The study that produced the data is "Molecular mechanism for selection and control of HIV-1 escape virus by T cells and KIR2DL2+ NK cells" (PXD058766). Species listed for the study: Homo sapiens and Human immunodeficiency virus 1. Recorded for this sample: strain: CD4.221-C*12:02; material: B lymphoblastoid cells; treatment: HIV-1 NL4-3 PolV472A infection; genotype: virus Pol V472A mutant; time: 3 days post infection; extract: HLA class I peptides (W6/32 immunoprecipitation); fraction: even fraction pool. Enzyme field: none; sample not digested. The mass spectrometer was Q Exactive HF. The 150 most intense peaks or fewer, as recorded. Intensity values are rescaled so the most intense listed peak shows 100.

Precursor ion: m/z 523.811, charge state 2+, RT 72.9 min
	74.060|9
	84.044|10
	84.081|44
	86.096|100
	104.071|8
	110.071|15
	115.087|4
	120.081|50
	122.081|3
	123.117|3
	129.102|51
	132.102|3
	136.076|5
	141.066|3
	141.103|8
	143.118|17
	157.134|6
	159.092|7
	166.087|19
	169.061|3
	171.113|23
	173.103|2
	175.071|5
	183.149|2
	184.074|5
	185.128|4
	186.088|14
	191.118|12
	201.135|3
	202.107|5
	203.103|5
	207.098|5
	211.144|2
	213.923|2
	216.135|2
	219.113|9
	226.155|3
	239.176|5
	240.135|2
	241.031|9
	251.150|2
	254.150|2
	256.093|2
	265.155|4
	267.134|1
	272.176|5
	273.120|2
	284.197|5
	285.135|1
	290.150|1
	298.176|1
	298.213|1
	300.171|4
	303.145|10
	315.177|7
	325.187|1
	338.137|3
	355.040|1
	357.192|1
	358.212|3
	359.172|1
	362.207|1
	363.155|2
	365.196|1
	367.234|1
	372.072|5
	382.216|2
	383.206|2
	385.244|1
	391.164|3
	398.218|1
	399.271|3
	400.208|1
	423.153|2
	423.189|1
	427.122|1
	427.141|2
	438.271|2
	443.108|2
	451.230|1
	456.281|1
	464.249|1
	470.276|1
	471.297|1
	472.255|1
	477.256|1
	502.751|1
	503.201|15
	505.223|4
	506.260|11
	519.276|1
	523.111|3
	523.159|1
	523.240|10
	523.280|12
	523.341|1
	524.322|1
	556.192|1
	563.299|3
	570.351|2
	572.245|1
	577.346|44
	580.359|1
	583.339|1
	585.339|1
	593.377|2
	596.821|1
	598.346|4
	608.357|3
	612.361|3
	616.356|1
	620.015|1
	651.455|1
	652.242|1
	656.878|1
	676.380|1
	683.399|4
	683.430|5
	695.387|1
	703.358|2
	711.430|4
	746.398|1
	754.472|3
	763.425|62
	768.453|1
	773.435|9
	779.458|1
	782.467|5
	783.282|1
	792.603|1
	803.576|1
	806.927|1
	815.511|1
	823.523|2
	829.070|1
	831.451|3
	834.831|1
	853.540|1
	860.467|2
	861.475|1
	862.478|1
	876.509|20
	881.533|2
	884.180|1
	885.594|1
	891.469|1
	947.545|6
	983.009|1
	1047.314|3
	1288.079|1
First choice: VAIWGRVVF
Estimated probability: 99%
Modified residues: none; Formula: C52H79N13O10; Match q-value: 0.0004; Neutral mass: 1045.607 Da; Order not shown by the fragments: G5-R6
Marked peaks:
86.096 L/I immonium
120.081 F immonium
143.118 a_2+
157.134 AI-CO internal
159.092 W immonium
166.087 y_1+
171.113 b_2+
185.128 AI internal
265.155 y_2+
272.176 IW-CO internal
284.197 b_3+
300.171 IW internal
357.192 IWG internal
382.216 y_6++
400.208 WGR internal
470.276 b_4+
577.346 y_5+
683.399 b_6+
746.398 y_6-NH3+
754.472 a_7+
763.425 y_6+
782.467 b_7+
853.540 a_8+
876.509 y_7+
881.533 b_8+
947.545 y_8+